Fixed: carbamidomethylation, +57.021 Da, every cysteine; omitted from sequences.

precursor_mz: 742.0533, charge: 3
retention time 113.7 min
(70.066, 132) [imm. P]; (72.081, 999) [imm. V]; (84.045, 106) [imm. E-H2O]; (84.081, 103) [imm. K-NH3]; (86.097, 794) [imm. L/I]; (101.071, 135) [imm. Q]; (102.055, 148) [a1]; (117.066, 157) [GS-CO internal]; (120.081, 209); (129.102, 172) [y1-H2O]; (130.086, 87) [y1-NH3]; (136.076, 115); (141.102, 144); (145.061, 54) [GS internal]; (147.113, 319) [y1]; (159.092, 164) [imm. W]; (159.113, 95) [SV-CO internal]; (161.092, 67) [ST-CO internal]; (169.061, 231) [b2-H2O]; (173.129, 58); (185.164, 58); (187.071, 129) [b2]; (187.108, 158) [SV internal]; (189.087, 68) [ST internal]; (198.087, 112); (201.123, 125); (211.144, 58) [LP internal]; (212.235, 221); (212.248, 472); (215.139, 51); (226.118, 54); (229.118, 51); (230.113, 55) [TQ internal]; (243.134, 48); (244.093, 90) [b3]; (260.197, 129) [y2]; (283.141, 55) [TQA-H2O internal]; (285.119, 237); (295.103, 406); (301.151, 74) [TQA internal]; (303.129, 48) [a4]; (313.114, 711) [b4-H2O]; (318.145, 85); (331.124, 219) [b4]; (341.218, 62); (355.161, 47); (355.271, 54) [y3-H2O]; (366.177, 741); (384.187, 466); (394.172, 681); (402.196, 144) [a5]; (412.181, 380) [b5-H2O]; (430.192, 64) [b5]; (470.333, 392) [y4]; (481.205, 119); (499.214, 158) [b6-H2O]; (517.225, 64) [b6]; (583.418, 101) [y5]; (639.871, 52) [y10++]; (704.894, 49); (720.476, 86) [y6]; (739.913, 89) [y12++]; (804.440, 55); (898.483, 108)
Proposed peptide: EGGSVSTQAECLWVHLPLIK, 0.99
Mods: only the fixed ones | Molecular formula: C99H158N26O30S | Bonds covered: 12 of 19 | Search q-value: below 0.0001

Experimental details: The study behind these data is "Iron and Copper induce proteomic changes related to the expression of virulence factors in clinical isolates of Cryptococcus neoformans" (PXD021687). Sample from Cryptococcus neoformans VNI. Sample conditions: strain: clinical isolate 2807 (VNI); material: cytoplasmic protein extract of yeast cells; medium: minimal medium. Digestion was done with trypsin. Acquisition instrument: Q Exactive HF.